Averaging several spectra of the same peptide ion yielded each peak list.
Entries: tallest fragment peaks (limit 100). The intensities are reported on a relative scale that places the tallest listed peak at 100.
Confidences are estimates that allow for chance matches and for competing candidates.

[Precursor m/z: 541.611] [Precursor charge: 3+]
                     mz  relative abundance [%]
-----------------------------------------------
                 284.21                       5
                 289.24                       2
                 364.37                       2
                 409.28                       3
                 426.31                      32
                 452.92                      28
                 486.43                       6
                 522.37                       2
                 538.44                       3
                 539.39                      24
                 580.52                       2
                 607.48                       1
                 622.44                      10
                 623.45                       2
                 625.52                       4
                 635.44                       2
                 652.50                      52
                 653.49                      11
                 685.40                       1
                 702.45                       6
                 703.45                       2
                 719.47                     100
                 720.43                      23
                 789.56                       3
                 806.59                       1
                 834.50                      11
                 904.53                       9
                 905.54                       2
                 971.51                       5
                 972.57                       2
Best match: RGPDILHDPWFNR
Estimated confidence: 0.99
Close rivals: none
Mods: none; Calculated mass: 1621.8114 Da; Intensity explained: 93%; Order not shown by the fragments: R1-D4, W10-F11, N12-R13
Fragment ions: y2 = 289.24, y4 = 622.44, y5 = 719.47, y6 = 834.50, y7 = 971.51, y7++ = 486.43, b4 = 426.31, b5 = 539.39, b6 = 652.50, b7 = 789.56, b8 = 904.53, b8++ = 452.92, y5-NH3 = 702.45, b6-NH3 = 635.44, y4 isotope = 623.45, b6 isotope = 653.49, y5-NH3 isotope = 703.45, y5 isotope = 720.43, b8 isotope = 905.54, y7 isotope = 972.57

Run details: The specimen is from Zea mays. Tandem mass spectra were obtained by HCD. The fragment scans are low resolution (about ±0.5 m/z).